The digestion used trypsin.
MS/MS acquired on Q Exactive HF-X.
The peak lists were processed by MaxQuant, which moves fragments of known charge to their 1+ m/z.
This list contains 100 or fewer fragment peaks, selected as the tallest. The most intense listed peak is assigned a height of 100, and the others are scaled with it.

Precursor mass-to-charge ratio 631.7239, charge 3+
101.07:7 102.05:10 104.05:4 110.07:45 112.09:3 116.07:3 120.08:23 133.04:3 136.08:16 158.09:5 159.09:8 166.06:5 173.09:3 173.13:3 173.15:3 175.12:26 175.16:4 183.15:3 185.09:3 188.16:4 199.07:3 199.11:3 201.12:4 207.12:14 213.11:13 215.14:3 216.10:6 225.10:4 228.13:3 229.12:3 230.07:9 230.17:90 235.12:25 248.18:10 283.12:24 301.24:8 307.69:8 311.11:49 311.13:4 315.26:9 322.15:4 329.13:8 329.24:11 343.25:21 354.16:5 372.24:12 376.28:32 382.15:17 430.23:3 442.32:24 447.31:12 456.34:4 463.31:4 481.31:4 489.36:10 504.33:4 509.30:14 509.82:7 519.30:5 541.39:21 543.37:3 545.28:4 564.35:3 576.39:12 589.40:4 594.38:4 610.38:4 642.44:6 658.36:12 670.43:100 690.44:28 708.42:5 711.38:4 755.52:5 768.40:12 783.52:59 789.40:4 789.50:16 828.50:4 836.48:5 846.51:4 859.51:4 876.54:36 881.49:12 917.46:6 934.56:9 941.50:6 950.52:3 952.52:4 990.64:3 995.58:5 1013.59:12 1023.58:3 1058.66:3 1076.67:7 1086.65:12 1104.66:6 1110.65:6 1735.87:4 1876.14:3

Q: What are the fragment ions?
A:
- 102.05: immonium E
- 110.07: immonium H
- 230.17: cleaved tag
- 315.26: a1
- 322.15: internal-PHS
- 343.25: b1
- 442.32: b2
- 489.36: y2
- 541.39: b3
- 576.39: y3
- 642.44: a4
- 670.43: b4
- 690.44: y4
- 755.52: a5
- 783.52: b5
- 789.50: y5
- 859.51: y6-NH3
- 876.54: y6
- 995.58: y7-H2O
- 1013.59: y7
- 1076.67: a8
- 1086.65: b8-H2O
- 1104.66: b8
- 1110.65: y8

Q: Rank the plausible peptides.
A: [TMT6plex]-IVVELPHSVNSK[TMT6plex]L
Chance of being right: 99%
Other possibilities: none in contention

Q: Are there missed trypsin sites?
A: 1 altogether: after K12.